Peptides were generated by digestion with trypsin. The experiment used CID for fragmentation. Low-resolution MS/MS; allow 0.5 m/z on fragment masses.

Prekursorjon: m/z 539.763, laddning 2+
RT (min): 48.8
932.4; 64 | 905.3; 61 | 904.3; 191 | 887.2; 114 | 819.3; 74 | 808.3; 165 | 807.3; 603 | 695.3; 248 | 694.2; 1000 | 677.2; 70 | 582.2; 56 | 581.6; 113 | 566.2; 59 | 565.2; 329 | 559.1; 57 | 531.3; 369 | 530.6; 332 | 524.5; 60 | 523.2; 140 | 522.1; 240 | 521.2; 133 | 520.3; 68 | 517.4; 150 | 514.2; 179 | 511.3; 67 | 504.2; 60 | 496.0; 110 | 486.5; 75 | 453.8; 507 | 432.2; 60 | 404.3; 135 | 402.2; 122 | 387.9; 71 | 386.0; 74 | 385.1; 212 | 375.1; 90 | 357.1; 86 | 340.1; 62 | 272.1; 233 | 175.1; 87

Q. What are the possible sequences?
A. GDVLEM(diox)NIR, probability 90%

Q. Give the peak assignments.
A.
y1 175.1
b3 272.1
a4 357.1
b4 385.1
b4 13C 386.0
y3 402.2
y6++ 404.3
y7++ 453.8
y8++ 511.3
b5 514.2
parent-H2O++ 530.6
y4 565.2
y4 13C 566.2
y5 694.2
y5 13C 695.3
y6 807.3
y6 13C 808.3
b8-NH3 887.2
b8 904.3
b8 13C 905.3

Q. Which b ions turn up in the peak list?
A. b3, b4, b5 and b8.